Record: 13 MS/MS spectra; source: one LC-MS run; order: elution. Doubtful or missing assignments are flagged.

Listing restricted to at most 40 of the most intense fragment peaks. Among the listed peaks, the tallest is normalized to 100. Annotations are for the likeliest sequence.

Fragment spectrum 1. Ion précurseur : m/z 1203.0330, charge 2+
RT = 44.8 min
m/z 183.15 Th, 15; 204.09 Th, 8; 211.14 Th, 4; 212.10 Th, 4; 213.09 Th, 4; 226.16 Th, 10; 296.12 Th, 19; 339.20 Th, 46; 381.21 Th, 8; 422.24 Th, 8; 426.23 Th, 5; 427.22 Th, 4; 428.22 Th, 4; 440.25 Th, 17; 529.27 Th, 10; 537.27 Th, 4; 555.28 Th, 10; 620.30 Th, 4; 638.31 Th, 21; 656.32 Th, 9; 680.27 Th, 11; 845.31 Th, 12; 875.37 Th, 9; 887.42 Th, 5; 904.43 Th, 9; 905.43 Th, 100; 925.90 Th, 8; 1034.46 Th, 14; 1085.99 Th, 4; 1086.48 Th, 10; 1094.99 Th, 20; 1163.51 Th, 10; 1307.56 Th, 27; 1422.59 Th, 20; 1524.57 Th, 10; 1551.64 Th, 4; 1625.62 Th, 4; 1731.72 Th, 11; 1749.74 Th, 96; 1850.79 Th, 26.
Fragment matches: 905.43 (y9); 1034.46 (y10 +E); 1163.51 (y11 +E); 1307.56 (y13 +GS); 1422.59 (y14 +D); 1551.64 (y15 +E); 1749.74 (y17 +PT); 875.37 (y17^2); 1850.79 (y18 +T); 925.90 (y18^2); 1094.99 (y21^2 +PLQ); 427.22 (b4); 555.28 (b5 +Q); 656.32 (b6 +T); 887.42 (y9-18); 1731.72 (y17-18); 1085.99 (y21-18^2); 1086.48 (y21-17^2); 296.12 (b3-18); 537.27 (b5-18); 638.31 (b6-18); 183.15 (int(PL-28)); 211.14 (int(PL)); 339.20 (int(PLQ)); 426.23 (int(SPLQ))
Proposed sequence: ESPLQTPTEDGSEEPGSE(+14.02)TSDAK
How sure: 20%
Next best: ESPLQTPTEDGSEEPGSETSD(+14.02)AK - 15%
Positional isomers that this scan does not fully resolve.

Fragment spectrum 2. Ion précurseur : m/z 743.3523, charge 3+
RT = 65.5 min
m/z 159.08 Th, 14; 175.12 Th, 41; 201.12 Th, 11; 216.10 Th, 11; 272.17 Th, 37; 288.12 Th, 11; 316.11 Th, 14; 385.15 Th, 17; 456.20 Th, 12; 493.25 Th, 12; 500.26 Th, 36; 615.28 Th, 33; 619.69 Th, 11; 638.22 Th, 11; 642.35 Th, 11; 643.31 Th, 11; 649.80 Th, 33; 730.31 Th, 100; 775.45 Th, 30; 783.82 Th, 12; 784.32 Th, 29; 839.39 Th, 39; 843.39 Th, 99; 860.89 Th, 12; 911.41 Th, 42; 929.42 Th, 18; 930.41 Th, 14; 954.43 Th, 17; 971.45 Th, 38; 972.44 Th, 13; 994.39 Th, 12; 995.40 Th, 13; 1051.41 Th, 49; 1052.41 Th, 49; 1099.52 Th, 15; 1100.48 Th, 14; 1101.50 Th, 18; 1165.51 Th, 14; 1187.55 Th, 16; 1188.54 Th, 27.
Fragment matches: 175.12 (y1 +R); 272.17 (y2 +P); 500.26 (y4 +NN); 615.28 (y5 +D); 730.31 (y6 +D); 843.39 (y7 +I); 971.45 (y8 +Q); 1099.52 (y10 +GA); 493.25 (b4); 954.43 (y8-17); 456.20 (b8-18^2); 201.12 (int(SL)); 216.10 (int(QS))
Proposed sequence: NLHQSN(+0.98)FSLSGAQIDDNNPR
How sure: 65%
Next best: NLHQSNFSLSGAQIDDNNPR with an M+1 precursor - 20%; N(+0.98)LHQSNFSLSGAQIDDNNPR - 10%
Protein match: Dihydropyrimidinase-related protein 1 (CRMP1, Q14194)

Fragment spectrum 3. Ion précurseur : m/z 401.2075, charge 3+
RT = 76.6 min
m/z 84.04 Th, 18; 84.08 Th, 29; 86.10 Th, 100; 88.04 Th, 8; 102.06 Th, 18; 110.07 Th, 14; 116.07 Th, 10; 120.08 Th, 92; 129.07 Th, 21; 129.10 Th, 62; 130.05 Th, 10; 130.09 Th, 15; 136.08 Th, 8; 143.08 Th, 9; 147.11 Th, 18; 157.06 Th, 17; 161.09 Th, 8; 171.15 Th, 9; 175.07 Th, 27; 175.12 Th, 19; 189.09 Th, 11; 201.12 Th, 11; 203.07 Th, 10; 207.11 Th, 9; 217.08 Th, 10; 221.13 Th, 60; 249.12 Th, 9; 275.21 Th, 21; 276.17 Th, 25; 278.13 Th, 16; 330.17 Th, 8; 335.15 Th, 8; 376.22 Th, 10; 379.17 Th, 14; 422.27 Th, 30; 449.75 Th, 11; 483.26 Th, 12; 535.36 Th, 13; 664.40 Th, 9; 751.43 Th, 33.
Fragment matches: 147.11 (y1 +K); 275.21 (y2 +K); 422.27 (y3 +F); 535.36 (y4 +I); 664.40 (y5 +E); 751.43 (y6 +S); 376.22 (y6^2); 449.75 (y7^2 +F); 203.07 (b2 +N(+0.98)S); 129.10 (y1-18); 130.09 (y1-17); 88.04 (a1); 175.07 (a2); 161.09 (int(ST-28)); 189.09 (int(ST)); 217.08 (int(SE)); 221.13 (int(TF-28)); 249.12 (int(TF)); 276.17 (int(FK)); 330.17 (int(SEI)); 84.04 (immonium E-18); 84.08 (immonium K-17); 86.10 (immonium L/I); 102.06 (immonium E); 120.08 (immonium F)
Proposed sequence: N(+0.98)STFSEIFKK
How sure: 95%
Next best: n/a
Matched intensity: 78% | Protein match: Transketolase (TKT, P29401) | Stretches of unproven order: N1-S2

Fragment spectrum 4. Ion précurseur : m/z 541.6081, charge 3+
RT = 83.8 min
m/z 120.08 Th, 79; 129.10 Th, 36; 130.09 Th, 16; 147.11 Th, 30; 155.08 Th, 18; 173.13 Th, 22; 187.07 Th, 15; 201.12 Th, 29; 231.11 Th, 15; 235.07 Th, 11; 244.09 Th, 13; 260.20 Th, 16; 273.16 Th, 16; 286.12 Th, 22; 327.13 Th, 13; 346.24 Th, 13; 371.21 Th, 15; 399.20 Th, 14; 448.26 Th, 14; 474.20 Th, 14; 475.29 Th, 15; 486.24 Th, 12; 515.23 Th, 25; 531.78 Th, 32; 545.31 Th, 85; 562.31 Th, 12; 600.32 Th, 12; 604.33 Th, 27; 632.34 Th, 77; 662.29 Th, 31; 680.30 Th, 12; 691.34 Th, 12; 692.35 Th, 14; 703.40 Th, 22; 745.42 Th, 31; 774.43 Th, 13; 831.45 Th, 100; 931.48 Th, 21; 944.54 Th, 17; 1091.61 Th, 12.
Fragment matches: 147.11 (y1 +K); 260.20 (y2 +I); 448.26 (y4 +GM); 545.31 (y5 +P); 273.16 (y5^2); 632.34 (y6 +S); 745.42 (y7 +I); 931.48 (y9 +GE); 201.12 (b2 +VT); 129.10 (y1-18); 130.09 (y1-17); 173.13 (a2); 155.08 (int(PG)); 187.07 (int(GE)); 244.09 (int(N(+0.98)GA)); 286.12 (int(PGM)); 399.20 (int(PGMI)); 120.08 (immonium F)
Proposed sequence: VTN(+0.98)GAFTGEISPGMIK
How sure: 90%
Next best: n/a
Matched intensity: 55% | Protein match: Triosephosphate isomerase (TPI1, P60174) | Stretches of unproven order: V1-T2, N3-T7, G8-E9, G13-M14

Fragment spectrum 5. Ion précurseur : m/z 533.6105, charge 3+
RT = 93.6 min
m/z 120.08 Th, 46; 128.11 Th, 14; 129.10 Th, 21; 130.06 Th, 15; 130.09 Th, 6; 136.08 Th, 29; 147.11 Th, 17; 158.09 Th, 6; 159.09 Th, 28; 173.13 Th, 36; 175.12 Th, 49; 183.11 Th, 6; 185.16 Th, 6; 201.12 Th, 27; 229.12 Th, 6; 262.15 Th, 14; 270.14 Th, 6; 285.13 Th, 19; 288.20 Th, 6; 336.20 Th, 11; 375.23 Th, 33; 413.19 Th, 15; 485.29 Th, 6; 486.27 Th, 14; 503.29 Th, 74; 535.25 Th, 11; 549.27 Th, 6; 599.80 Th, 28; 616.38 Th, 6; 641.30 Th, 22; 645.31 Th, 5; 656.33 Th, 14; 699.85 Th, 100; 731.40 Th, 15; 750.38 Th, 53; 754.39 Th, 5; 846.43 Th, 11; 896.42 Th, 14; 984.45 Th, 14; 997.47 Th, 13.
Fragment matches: 175.12 (y1 +R); 288.20 (y2 +L); 375.23 (y3 +S); 503.29 (y4 +Q); 549.27 (y9^2); 599.80 (y10^2 +T); 656.33 (y11^2 +L); 699.85 (y12^2 +S); 750.38 (y13^2 +T); 201.12 (b2 +VT); 158.09 (y1-17); 485.29 (y4-18); 486.27 (y4-17); 183.11 (b2-18); 270.14 (b3-18); 173.13 (a2)
Proposed sequence: VTSLTAC(+71.04)LVDQSLR with a sodium ion in place of a proton (+21.982 Da); the site is not settled
How sure: 90%
Next best: n/a
Protein match: Thy-1 membrane glycoprotein (THY1, P04216)

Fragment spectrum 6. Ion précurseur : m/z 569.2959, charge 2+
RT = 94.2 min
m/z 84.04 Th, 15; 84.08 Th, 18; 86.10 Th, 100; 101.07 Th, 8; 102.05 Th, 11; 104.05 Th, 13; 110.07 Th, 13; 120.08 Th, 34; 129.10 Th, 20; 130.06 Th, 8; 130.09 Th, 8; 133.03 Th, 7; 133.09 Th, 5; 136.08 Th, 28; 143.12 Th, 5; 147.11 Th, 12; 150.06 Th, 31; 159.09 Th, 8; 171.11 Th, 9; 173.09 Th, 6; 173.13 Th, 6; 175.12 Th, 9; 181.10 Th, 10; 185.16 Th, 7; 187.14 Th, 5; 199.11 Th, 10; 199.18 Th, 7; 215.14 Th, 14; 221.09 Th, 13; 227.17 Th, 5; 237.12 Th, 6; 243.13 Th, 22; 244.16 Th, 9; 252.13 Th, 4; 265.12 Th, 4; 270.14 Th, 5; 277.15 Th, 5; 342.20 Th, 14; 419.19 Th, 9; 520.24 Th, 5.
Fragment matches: 150.06 (y1 +M); 221.09 (y2 +A); 419.19 (y4 +PT); 520.24 (y5 +T); 243.13 (b2 +IE); 342.20 (b3 +V); 215.14 (a2); 171.11 (int(TP-28)); 173.09 (int(TA)); 181.10 (int(TP-18)); 199.11 (int(TP)); 237.12 (int(YT-28)); 252.13 (int(PTA-18)); 265.12 (int(YT)); 270.14 (int(PTA)); 277.15 (int(LY)); 84.04 (immonium E-18); 86.10 (immonium L/I); 102.05 (immonium E); 104.05 (immonium M); 136.08 (immonium Y)
Proposed sequence: IEVLYTPTAM
How sure: 99%
Next best: n/a
Matched intensity: 63% | Protein match: Cell adhesion molecule 3 (CADM3, Q8N126) | Stretches of unproven order: I1-E2, L4-Y5, P7-T8

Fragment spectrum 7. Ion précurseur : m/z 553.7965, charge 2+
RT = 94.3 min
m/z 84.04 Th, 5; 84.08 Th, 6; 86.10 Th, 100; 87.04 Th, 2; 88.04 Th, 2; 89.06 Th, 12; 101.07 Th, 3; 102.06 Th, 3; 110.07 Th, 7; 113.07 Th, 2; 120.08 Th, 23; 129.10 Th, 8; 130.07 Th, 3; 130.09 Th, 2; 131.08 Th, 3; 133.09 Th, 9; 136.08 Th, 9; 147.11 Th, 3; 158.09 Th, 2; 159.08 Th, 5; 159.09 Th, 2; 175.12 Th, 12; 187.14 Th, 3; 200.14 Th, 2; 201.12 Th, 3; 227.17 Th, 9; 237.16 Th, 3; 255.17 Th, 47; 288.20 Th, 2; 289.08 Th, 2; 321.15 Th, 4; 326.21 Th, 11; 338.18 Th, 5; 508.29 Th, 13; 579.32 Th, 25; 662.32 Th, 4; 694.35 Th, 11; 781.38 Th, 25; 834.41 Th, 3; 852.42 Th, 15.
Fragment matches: 175.12 (y1 +R); 338.18 (y2 +Y); 508.29 (y4 +GL); 579.32 (y5 +A); 694.35 (y6 +D); 781.38 (y7 +S); 852.42 (y8 +A); 255.17 (b2 +(+27.99)-LL); 326.21 (b3 +A); 158.09 (y1-17); 321.15 (y2-17); 834.41 (y8-18); 237.16 (b2-18); 227.17 (a2); 131.08 (int(AS-28)); 159.08 (int(AS)); 86.10 (immonium L/I); 88.04 (immonium D); 136.08 (immonium Y)
Proposed sequence: (+27.99)-LLASDAGLYR
How sure: 80%
Next best: n/a

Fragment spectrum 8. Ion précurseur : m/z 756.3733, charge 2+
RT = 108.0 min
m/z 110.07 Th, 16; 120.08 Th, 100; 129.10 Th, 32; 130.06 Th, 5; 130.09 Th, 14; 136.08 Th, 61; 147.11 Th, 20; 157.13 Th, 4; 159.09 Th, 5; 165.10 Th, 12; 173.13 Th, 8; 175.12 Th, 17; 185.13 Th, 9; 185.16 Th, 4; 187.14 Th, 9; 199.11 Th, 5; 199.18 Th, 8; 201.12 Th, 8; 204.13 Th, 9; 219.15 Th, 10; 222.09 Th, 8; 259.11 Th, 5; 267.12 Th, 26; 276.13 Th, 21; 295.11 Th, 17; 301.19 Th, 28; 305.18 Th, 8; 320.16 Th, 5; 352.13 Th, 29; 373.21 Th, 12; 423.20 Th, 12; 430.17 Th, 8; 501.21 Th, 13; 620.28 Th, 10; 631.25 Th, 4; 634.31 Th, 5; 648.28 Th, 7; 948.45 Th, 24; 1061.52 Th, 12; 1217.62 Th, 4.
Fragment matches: 147.11 (y1 +K); 204.13 (y2 +G); 301.19 (y3 +P); 948.45 (y8); 1061.52 (y9 +L); 1217.62 (y11 +GV); 295.11 (b2 +MY); 352.13 (b3 +G); 129.10 (y1-18); 130.09 (y1-17); 267.12 (a2); 320.16 (int(YGV)); 430.17 (int(PW(+31.99)N)); 501.21 (int(PW(+31.99)NA)); 648.28 (int(PW(+31.99)NAF)); 120.08 (immonium F); 136.08 (immonium Y); 159.09 (immonium W)
Proposed sequence: MYGVLPW(+31.99)NAFPGK
How sure: 85%
Next best: n/a
Matched intensity: 67% | Protein match: Myelin proteolipid protein (PLP1, P60201) | Stretches of unproven order: M1-Y2, P6-F10

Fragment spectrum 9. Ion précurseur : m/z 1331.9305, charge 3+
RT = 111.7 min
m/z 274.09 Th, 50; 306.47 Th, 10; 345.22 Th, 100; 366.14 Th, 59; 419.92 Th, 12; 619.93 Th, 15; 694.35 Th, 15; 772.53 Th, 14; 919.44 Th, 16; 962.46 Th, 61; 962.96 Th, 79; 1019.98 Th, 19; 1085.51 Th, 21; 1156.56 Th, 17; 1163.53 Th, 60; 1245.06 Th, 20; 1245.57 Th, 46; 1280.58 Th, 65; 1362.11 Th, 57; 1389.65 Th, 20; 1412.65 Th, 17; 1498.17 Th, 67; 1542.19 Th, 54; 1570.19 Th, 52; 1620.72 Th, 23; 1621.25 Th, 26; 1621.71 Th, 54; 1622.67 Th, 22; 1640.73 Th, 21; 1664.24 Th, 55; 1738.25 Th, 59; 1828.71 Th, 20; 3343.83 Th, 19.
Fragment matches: 345.22 (y3 +LGR); 694.35 (y6 +AYD); 962.46 (y17^2); 1019.98 (y18^2 +D); 1085.51 (y19^2 +M); 1163.53 (y21^2 +GV); 1245.06 (y22^2 +Y); 1280.58 (y23^2 +A); 1362.11 (y24^2 +Y); 1412.65 (y25^2 +T); 1498.17 (y27^2 +GN); 1570.19 (y29^2 +GS); 1620.72 (y30^2 +T); 1664.24 (y31^2 +S); 962.96 (y17^2 M+1); 1245.57 (y22^2 M+1)
Proposed sequence: LSGNM(+15.99)FSTGSGNTYAYGVMDSGYRPNLSPEEAYDLGR with an M+1 precursor
How sure: 85%
Next best: LSGN(+0.98)M(+15.99)FSTGSGNTYAYGVMDSGYRPNLSPEEAYDLGR - 5%
A deamidated peptide is hard to tell from a heavier isotope of the unmodified one.
Matched intensity: 61% | Protein match: Proteasome subunit beta type-8 (PSMB8, P28062) | Stretches of unproven order: L1-F6, G9-S10, G11-N12, G17-V18, S21-E31, A32-D34, L35-R37

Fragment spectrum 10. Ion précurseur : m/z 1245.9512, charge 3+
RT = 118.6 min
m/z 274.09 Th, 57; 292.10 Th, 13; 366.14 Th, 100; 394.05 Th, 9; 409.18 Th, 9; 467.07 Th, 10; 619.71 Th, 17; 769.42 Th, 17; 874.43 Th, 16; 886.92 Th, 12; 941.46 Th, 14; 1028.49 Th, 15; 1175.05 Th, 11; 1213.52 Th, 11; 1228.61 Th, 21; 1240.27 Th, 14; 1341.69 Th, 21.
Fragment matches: 769.42 (y6); 941.46 (y8 +GD); 1028.49 (y9 +S); 1228.61 (y11 +SL); 1341.69 (y12 +I)
Proposed sequence: HVGDLGNVTADKDGVADVSIEDSVISLSGDHC(+71.04)IIGR with an M+1 precursor
How sure: 60%
Next best: n/a

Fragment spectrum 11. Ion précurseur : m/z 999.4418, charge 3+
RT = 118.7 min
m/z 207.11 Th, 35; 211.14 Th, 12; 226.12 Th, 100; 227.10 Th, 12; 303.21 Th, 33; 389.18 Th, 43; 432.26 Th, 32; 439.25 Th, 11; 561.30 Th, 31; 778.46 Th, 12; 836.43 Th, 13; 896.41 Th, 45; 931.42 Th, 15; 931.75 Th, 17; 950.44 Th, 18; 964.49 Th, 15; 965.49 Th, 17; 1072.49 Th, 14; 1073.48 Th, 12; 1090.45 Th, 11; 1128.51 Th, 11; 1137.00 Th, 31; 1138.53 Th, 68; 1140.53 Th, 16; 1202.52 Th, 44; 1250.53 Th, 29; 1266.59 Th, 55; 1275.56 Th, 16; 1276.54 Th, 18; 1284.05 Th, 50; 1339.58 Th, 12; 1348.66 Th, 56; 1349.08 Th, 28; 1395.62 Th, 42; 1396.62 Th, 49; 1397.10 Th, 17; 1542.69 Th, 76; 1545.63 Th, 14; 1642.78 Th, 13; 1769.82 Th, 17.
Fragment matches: 303.21 (y2 +KR); 432.26 (y3 +E); 561.30 (y4 +E); 836.43 (y6 +QF); 964.49 (y7 +Q); 1138.53 (y8 +C(+71.04)); 1266.59 (y9 +Q); 1395.62 (y10 +E); 1542.69 (y11 +F); 1769.82 (y13 +QV); 1072.49 (y16^2 +NME); 1137.00 (y17^2 +E); 1202.52 (y18^2 +M); 1284.05 (y19^2 +Y); 1396.62 (y21^2 +PQ); 1339.58 (y20-17^2); 226.12 (int(PQ)); 389.18 (int(PQY)); 965.49 (y7 M+1)
Proposed sequence: TTPQYMENMEQVFEQC(+71.04)QQFEEKR with an M+2 precursor
How sure: 98%
Next best: n/a
Matched intensity: 64% | Protein match: Protein kinase C and casein kinase substrate in neurons protein 1 (PACSIN1, Q9BY11) | Stretches of unproven order: P3-Q4, N8-E10, Q11-V12, Q18-F19, K22-R23

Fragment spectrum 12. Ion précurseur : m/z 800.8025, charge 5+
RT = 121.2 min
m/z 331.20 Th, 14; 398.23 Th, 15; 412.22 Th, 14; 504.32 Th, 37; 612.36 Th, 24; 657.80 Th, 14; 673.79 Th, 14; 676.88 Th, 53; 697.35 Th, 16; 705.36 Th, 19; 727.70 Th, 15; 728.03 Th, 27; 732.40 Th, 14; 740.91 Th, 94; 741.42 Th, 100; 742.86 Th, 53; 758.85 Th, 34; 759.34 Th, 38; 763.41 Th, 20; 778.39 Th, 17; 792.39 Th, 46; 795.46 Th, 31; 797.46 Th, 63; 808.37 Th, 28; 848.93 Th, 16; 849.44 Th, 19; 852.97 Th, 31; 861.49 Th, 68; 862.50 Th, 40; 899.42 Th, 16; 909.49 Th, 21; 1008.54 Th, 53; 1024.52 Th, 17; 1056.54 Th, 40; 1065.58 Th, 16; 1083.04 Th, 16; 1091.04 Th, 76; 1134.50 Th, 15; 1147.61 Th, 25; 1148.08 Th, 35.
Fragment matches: 612.36 (y10^2); 676.88 (y11^2 +E); 740.91 (y12^2 +Q); 797.46 (y13^2 +L); 861.49 (y14^2 +Q); 909.49 (y7-17); 732.40 (y12-17^2); 852.97 (y14-17^2); 741.42 (y12^2 M+1)
Proposed sequence: APDAGGC(+71.04)LHADPDLGVLC(+71.04)PTGC(+71.04)QLQEALLQQERPIR with an M+2 precursor
How sure: 60%
Next best: n/a

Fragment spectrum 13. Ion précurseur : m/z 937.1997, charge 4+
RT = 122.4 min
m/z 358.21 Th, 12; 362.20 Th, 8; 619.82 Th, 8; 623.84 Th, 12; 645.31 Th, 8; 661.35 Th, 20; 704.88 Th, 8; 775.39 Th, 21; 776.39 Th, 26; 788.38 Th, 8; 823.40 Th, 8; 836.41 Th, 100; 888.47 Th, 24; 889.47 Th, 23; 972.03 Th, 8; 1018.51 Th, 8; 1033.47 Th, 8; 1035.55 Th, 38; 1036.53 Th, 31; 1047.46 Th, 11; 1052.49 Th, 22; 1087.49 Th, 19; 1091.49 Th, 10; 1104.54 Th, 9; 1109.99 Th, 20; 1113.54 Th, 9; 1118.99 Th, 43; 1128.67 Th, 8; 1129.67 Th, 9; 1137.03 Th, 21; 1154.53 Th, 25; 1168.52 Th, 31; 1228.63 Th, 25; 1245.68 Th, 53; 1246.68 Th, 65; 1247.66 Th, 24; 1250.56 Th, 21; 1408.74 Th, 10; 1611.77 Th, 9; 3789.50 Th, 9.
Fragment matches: 362.20 (y3 +SQK); 661.35 (y6 +GEL); 775.39 (y7 +N); 888.47 (y8 +L); 1035.55 (y9 +F); 1245.68 (y11 +PI); 1408.74 (y12 +Y); 704.88 (y12^2); 1118.99 (b20^2); 1168.52 (b21^2 +V); 1018.51 (y9-17); 1109.99 (b20-18^2); 358.21 (int(PIF)); 776.39 (y7 M+1); 1246.68 (y11 M+1)
Proposed sequence: VFPHPQDC(+71.04)AQHLM(+15.99)N(+0.98)GDTLSGVYPIFLNGELSQK with an M+2 precursor
How sure: 80%
Next best: n/a

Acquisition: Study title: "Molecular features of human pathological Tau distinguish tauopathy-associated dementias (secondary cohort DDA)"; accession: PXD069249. Species: Homo sapiens. Pathological Tau was isolated from post-mortem brain tissue of people with different tauopathies to find disease-specific molecular features. This subset compares progressive supranuclear palsy, corticobasal degeneration and Pick's disease in one brain region (Brodmann area 39). Sample details: material: brain tissue, Brodmann area 39; extract: sarkosyl-insoluble fraction; clinical group: progressive supranuclear palsy. The sample was digested using trypsin. Setup: Q Exactive HF, HCD.